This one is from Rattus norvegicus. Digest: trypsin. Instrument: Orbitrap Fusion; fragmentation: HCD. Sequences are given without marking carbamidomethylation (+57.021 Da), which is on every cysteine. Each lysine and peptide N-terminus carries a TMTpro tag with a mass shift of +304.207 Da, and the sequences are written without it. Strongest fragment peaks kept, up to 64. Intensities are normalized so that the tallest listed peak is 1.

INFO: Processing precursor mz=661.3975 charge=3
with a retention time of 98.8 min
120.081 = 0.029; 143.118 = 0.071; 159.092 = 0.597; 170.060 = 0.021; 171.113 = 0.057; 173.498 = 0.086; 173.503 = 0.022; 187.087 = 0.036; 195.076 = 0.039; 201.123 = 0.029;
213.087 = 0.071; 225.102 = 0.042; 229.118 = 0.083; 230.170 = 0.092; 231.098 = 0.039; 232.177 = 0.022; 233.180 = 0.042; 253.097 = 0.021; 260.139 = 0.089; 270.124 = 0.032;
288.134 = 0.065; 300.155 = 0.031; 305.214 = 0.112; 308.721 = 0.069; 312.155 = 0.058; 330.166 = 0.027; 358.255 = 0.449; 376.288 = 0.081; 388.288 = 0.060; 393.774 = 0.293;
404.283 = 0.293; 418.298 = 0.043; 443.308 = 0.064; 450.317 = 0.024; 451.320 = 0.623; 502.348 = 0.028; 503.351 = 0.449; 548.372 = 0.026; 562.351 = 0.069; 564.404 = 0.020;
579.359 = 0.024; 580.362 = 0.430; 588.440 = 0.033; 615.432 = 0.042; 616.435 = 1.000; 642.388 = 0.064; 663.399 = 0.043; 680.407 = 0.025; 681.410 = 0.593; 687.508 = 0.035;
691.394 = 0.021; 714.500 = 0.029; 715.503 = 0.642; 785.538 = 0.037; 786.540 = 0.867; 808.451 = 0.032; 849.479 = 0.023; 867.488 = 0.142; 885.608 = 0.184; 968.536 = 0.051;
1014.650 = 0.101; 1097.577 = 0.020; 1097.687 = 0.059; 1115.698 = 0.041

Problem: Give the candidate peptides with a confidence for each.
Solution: VVLVAVETWTEK
Confidence: firm

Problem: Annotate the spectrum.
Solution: 616.435 b_3; 786.540 b_5; 715.503 b_4; 451.320 y_1; 159.092 imm. W; 681.410 y_3; 503.351 b_2; 580.362 y_2; 404.283 b_1; 885.608 b_6; 867.488 y_4; 305.214 intact tag; 1014.650 b_7; 260.139 internal-TW-CO; 229.118 internal-VE; 376.288 a_1; 143.118 internal-VA-CO; 213.087 internal-ET-H2O; 562.351 y_2-H2O; 288.134 internal-TW; 1097.687 b_8-H2O; 312.155 internal-VET-H2O; 171.113 internal-VA; 968.536 y_5; 663.399 y_3-H2O; 1115.698 b_8; 231.098 internal-ET; 687.508 a_4; 588.440 a_3; 270.124 internal-TW-H2O; 300.155 internal-AVE; 201.123 internal-VE-CO; 330.166 internal-VET; 849.479 y_4-H2O; 1097.577 y_6

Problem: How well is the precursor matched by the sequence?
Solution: The expected m/z is 661.3988, making the error -1.9 ppm.

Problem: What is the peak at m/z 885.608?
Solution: The ion at m/z 885.608 is b_6, corresponding to the first 6 residues (VVLVAV), charge 1+.